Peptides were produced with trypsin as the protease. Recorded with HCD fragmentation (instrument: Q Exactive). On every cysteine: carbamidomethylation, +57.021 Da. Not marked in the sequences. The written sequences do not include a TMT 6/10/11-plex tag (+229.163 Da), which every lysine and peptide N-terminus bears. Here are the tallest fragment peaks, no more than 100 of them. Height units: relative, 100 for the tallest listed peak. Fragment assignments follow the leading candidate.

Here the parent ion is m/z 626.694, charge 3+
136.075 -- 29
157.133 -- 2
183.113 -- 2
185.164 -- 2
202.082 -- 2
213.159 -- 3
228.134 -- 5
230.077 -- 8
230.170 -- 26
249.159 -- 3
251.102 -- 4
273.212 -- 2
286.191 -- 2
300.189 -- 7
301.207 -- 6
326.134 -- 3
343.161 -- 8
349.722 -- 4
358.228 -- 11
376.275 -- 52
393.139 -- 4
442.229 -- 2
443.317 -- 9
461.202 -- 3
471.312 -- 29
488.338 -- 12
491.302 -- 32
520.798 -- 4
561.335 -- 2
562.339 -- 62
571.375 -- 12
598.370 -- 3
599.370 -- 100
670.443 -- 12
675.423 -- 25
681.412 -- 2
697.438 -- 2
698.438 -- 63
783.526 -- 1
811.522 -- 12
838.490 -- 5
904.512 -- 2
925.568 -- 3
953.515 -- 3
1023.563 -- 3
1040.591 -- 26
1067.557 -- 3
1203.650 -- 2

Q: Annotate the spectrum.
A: y1 376.275, y2 491.302, y3 562.339, y4 675.423, y5 838.490, y6 953.515, y7 1067.557, b1 301.207, b2 358.228, b3 471.312, b4 599.370, b5 698.438, b6 811.522, b7 925.568, b8 1040.591, b9 1203.650, b5-NH3 681.412, b8-NH3 1023.563, a1 273.212, a3 443.317, a4 571.375, a5 670.443, a6 783.526, internal-VL-CO 185.164, internal-ND-CO 202.082, internal-VL 213.159, internal-QV 228.134, internal-ND 230.077, internal-LND 343.161, internal-NDY 393.139, internal-VLND 442.229, imm(Y) 136.075, whole tag 230.170

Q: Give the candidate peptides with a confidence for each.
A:
1. AGLQVLNDYLADK	near certain, 99%

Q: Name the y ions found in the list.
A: y1, y2, y3, y4, y5, y6 and y7.

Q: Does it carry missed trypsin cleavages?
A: No, none.

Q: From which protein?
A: Elongation factor 1-beta (EEF1B2, P24534), residues 10 to 22.